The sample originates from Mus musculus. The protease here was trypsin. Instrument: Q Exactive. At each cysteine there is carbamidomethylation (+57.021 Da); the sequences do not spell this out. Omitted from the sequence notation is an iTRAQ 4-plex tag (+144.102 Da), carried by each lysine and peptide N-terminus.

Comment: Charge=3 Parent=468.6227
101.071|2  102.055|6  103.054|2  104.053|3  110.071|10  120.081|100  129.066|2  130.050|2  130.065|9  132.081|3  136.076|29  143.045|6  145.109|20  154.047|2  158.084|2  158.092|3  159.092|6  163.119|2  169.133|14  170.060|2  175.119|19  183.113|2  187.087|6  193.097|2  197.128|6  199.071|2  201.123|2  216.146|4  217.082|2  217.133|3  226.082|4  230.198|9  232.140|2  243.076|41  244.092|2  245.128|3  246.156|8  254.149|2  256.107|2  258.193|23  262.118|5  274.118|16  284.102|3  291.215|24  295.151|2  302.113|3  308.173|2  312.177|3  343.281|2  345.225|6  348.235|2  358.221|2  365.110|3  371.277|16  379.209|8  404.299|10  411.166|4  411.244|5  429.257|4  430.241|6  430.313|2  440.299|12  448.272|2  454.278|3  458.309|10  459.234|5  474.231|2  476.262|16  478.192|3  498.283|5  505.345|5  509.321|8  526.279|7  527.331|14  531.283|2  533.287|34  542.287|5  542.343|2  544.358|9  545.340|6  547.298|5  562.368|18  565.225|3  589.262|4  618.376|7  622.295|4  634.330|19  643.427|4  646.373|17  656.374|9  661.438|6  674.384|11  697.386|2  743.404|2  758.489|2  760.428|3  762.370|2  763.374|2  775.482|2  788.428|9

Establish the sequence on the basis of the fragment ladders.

The precursor's neutral mass is 1402.846 Da, given m/z 468.6227 and charge 3+.

Take water plus a proton (19.018) as the start and read the y series from the C-terminus:
y1 291.215: +272.197 = K(+144.10)
y2 404.299: +113.084 = L/I
y3 505.345: +101.046 = T
y4 562.368: +57.023 = G
y5 661.438: +99.070 = V
y6 758.489: +97.051 = P
Spacing between the final y ion and MH+: 645.36 = a gap, not read here

b series from the N-terminal end, starting value H+ (1.007):
b1 246.156: +245.149 = T with the terminal +144.10
b2 345.225: +99.069 = V
b3 476.262: +131.037 = M
b4 533.287: +57.025 = G
b5 646.373: +113.086 = L/I

For the matched peptide, TVMGLPVGTLK, the calculated mass is 1402.846 Da. The ladders do not distinguish L from I.

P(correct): 0.99
Annotated peaks:
ion	m/z
M immonium	104.053
cleaved tag	145.109
b1	246.156
internal-PVG	254.149
y1	291.215
b2	345.225
y2	404.299
a3	448.272
b3	476.262
y3	505.345
b4	533.287
y4-18	544.358
y4-17	545.340
y4	562.368
a5	618.376
y5-18	643.427
b5	646.373
y5	661.438
y6	758.489